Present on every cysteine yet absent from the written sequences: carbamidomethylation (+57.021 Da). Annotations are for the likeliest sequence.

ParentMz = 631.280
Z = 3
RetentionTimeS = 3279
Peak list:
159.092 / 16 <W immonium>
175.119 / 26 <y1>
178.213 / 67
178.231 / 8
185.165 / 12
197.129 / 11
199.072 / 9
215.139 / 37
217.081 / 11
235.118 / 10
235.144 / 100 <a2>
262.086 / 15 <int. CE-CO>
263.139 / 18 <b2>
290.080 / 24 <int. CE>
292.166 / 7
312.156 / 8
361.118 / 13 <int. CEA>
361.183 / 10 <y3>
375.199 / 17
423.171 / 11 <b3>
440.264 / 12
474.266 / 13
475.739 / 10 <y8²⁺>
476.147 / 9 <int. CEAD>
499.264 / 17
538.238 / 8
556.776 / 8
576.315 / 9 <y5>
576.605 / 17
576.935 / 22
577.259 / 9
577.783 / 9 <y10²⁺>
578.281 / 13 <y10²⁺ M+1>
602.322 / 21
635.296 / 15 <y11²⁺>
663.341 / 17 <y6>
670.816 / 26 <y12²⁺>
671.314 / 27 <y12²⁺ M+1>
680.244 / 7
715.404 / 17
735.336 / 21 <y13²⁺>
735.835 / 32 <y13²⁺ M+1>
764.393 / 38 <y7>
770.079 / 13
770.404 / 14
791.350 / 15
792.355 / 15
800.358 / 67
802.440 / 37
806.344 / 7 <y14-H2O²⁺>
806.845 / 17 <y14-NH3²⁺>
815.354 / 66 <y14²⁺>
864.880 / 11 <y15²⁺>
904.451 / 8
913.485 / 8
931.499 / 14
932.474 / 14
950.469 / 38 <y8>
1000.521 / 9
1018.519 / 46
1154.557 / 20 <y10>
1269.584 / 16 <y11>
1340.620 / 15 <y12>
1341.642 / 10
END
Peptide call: YVCEADGFWTSSKGER (0.99)
Modifications: only the fixed ones; Molecular formula: C82H118N22O28S; Calculated monoisotopic mass: 1890.8207 Da; Bond coverage: 12 of 15; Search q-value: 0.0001; Measured neutral mass: 1890.818 Da; Order not fixed by the main ion series: G7-F8, S12-K13, G14-E15
Probably co-isolated: ELSESLQVAER [z=2] - 375.199 [y3]; 474.266 [y4]; 602.322 [y5]; 802.440 [y7]; 1018.519 [y9]

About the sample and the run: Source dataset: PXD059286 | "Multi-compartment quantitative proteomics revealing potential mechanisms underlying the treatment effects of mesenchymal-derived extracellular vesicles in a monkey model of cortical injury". The sample under study is from Macaca mulatta. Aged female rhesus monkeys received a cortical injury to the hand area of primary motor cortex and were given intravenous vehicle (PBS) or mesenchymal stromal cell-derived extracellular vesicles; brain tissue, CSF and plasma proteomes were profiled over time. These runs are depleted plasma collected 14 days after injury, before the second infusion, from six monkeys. Conditions of this sample: material: depleted plasma; health: cortical injury of primary motor cortex; time: 14 days after injury (before second infusion). For digestion, trypsin was used. Instrument used: Orbitrap Fusion Lumos. Fragmentation used: HCD.